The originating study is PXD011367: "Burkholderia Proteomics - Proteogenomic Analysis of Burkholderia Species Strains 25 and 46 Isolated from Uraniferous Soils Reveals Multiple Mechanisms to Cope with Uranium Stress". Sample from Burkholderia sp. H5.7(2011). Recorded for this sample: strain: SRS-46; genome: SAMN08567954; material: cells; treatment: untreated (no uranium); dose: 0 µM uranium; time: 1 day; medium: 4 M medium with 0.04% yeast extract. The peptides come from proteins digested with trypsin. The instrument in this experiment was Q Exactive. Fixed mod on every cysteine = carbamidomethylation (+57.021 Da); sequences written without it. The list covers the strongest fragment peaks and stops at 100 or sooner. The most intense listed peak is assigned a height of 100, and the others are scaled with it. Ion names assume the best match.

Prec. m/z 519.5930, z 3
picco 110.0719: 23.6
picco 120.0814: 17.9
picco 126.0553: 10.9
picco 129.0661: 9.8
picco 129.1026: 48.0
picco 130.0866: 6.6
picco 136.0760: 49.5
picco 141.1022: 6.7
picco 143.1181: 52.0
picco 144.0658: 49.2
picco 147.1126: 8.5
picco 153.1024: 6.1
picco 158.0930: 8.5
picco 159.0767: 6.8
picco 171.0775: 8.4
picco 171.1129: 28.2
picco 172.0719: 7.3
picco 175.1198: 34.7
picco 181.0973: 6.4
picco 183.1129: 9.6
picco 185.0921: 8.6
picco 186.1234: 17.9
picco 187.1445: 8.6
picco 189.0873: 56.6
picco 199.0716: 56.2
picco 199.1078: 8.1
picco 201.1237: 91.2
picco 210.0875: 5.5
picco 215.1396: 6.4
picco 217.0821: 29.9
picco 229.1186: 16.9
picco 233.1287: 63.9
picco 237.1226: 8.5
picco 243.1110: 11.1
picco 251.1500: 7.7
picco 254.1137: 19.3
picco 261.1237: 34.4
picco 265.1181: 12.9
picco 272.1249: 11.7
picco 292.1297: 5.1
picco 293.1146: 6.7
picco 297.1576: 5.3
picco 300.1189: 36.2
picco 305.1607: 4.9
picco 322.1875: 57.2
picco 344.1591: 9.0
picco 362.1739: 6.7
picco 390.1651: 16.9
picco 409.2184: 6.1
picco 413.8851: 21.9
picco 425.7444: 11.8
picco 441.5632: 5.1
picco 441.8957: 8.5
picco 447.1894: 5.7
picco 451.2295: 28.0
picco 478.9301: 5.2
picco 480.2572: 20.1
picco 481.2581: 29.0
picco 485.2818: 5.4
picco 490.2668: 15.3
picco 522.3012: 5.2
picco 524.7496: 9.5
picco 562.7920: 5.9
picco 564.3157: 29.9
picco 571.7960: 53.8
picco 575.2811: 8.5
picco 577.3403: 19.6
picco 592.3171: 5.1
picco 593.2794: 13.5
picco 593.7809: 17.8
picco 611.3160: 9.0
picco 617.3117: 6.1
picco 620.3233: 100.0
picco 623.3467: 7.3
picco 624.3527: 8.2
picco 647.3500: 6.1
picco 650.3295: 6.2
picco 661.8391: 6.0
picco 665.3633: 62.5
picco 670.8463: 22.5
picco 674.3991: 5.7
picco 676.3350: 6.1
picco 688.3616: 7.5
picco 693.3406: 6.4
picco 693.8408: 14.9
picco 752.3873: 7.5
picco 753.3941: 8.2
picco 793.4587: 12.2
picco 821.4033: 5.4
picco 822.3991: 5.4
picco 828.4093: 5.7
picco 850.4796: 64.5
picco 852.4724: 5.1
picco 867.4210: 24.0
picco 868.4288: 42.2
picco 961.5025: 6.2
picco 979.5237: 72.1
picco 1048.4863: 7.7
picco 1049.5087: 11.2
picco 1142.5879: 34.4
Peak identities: {"175.1198": "y1+", "322.1875": "y2+", "451.2295": "y3+", "564.3157": "y4+", "665.3633": "y5+", "793.4587": "y6+", "850.4796": "y7+", "425.7444": "y7++", "979.5237": "y8+", "490.2668": "y8++", "1142.5879": "y9+", "571.7960": "y9++", "620.3233": "y10++", "413.8851": "y10+++", "670.8463": "y11++", "217.0821": "b2+", "158.0930": "y1-NH3+", "305.1607": "y2-NH3+", "647.3500": "y5-H2O+", "961.5025": "y8-H2O+", "481.2581": "y8-H2O++", "562.7920": "y9-H2O++", "611.3160": "y10-H2O++", "661.8391": "y11-H2O++", "199.0716": "b2-H2O+", "300.1189": "b3-H2O+", "189.0873": "a2+", "171.1129": "internal TP-CO", "181.0973": "internal TP-H2O", "186.1234": "internal GK", "187.1445": "internal TL-CO", "199.1078": "internal TP", "215.1396": "internal TL", "233.1287": "internal PY-CO", "261.1237": "internal PY", "265.1181": "internal YE-CO", "293.1146": "internal YE", "344.1591": "internal TPY-H2O", "362.1739": "internal TPY", "390.1651": "internal PYE", "447.1894": "internal PYEG", "575.2811": "internal PYEGK", "676.3350": "internal PYEGKT", "120.0814": "immonium F", "136.0760": "immonium Y"}
Best hit: DTTPYEGKTLEFR (99%)
Mods: none; Share of listed intensity explained: 61%; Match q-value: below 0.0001; Precursor neutral mass: 1555.757 Da